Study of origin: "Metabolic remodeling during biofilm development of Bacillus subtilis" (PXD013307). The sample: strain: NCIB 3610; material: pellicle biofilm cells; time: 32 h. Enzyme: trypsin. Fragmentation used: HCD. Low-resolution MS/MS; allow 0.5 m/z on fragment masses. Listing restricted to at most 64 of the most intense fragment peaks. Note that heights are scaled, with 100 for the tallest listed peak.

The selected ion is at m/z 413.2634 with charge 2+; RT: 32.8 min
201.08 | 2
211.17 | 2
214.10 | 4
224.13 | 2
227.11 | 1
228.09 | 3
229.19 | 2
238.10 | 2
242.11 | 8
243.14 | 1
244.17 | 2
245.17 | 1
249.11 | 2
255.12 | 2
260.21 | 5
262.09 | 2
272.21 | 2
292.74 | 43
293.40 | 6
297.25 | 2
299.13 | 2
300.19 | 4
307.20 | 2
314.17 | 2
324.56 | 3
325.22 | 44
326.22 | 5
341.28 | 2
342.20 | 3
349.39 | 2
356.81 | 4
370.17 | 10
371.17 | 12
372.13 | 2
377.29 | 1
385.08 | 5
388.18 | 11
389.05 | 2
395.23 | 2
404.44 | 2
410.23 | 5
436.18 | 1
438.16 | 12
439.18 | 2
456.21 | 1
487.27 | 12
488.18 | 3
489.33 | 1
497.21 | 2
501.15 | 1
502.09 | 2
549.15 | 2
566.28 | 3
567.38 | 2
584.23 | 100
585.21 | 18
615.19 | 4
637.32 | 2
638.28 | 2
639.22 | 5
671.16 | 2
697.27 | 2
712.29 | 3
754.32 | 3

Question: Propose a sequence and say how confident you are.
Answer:
  AGIPVQIK, 99%

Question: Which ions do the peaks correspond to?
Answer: 260.21 (y2) | 388.18 (y3) | 487.27 (y4) | 584.23 (y5) | 292.74 (y5++) | 242.11 (b3) | 438.16 (b5) | 566.28 (b6) | 370.17 (y3-H2O) | 371.17 (y3-NH3) | 549.15 (b6-NH3) | 214.10 (a3) | 410.23 (a5) | 372.13 (y3-NH3 isotope) | 389.05 (y3 isotope) | 439.18 (b5 isotope) | 488.18 (y4 isotope) | 585.21 (y5 isotope)